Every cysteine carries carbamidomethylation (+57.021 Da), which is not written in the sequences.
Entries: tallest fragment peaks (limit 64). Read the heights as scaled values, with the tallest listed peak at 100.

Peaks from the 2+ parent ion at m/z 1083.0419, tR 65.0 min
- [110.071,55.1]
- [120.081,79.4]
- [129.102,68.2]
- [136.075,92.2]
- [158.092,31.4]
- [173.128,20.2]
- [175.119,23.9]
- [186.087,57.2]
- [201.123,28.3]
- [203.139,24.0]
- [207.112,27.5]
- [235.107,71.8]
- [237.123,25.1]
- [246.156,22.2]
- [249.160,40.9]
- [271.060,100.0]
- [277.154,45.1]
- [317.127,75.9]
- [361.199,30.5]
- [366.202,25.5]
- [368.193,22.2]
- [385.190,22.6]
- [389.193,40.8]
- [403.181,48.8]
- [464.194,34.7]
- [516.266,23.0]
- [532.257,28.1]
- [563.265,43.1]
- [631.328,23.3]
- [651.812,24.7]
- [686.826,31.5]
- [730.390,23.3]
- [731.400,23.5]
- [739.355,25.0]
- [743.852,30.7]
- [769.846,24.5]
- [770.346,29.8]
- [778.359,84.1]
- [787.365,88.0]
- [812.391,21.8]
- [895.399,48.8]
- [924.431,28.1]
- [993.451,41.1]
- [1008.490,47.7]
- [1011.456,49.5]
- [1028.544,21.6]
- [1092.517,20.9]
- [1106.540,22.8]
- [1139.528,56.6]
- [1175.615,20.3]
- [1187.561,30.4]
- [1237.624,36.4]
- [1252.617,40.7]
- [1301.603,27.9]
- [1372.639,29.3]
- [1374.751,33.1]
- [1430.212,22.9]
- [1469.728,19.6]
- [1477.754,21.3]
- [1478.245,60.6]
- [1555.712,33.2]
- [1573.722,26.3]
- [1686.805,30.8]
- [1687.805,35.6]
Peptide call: NAMFVPHYNLNANSIIYAL
Posterior probability: 99%
Alternatives: n/a
Monoisotopic mass: 2164.0775 Da
Explained intensity: 52%
Backbone bonds with an ion: 12 of 18
Measured neutral mass: 2164.069 Da
Residues the ladder does not order: N1-A2, P6-L10, A18-L19
Labelled peaks:
* 203.139 = y2
* 366.202 = y3
* 186.087 = b2
* 317.127 = b3
* 464.194 = b4
* 563.265 = b5
* 1187.561 = b10
* 1301.603 = b11
* 1372.639 = b12
* 686.826 = b12 2+
* 743.852 = b13 2+
* 1573.722 = b14
* 787.365 = b14 2+
* 1686.805 = b15
* 1555.712 = b14-H2O
* 778.359 = b14-H2O 2+
* 1008.490 = b18-H2O 2+
* 158.092 = a2
* 173.128 = internal SI-CO
* 201.123 = internal SI
* 207.112 = internal YA-CO
* 235.107 = internal YA
* 249.160 = internal IY-CO
* 277.154 = internal IY
* 739.355 = internal PHYNLN
* 110.071 = H immonium
* 120.081 = F immonium
* 136.075 = Y immonium
* 1687.805 = b15 iso1

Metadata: Peptides were generated by digestion with trypsin. Instrument and fragmentation method: Orbitrap Exploris 480, HCD.